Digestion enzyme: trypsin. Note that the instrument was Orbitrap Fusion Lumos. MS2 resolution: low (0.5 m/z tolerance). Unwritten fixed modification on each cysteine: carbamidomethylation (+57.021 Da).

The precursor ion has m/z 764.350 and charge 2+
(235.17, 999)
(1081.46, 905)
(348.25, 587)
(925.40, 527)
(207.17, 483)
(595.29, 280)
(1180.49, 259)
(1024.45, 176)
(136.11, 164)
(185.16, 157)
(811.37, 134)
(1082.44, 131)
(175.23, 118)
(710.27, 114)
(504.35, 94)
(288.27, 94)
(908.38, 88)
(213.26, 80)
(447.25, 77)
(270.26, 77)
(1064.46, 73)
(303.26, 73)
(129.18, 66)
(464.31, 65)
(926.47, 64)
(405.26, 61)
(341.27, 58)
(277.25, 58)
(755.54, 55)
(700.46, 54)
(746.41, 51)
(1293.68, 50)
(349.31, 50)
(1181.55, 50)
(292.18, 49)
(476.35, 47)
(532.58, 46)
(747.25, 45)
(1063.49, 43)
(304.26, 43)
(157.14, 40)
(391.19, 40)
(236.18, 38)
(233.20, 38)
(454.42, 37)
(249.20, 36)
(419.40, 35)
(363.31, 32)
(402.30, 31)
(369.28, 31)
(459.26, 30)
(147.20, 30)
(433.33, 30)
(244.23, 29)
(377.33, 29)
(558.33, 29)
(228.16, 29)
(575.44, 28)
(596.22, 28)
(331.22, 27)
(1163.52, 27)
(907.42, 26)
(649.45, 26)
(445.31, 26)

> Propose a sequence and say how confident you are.
1) AYLVGVNTDMCER (99%)

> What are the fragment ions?
136.11 (Y immonium), 157.14 (y1-18), 175.23 (y1), 207.17 (a2), 235.17 (b2), 304.26 (y2), 331.22 (b3-17), 348.25 (b3), 419.40 (a4), 464.31 (y3), 476.35 (a5), 504.35 (b5), 575.44 (a6), 595.29 (y4), 596.22 (y4 13C), 700.46 (b7-17), 710.27 (y5), 755.54 (precursor-18(2+)), 811.37 (y6), 907.42 (y7-18), 908.38 (y7-17), 925.40 (y7), 926.47 (y7 13C), 1024.45 (y8), 1063.49 (y9-18), 1081.46 (y9), 1082.44 (y9 13C), 1163.52 (y10-17), 1180.49 (y10), 1181.55 (y10 13C), 1293.68 (y11)

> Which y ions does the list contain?
y1, y2, y3, y4, y5, y6, y7, y8, y9, y10 and y11.

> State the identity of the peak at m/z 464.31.
m/z 464.31 is identified as y3, representing the last 3 residues (CER), charge 1+.

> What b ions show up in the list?
b2, b3 and b5.

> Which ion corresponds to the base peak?
That's b2 at m/z 235.17, in other words the first 2 residues (AY), charge 1+.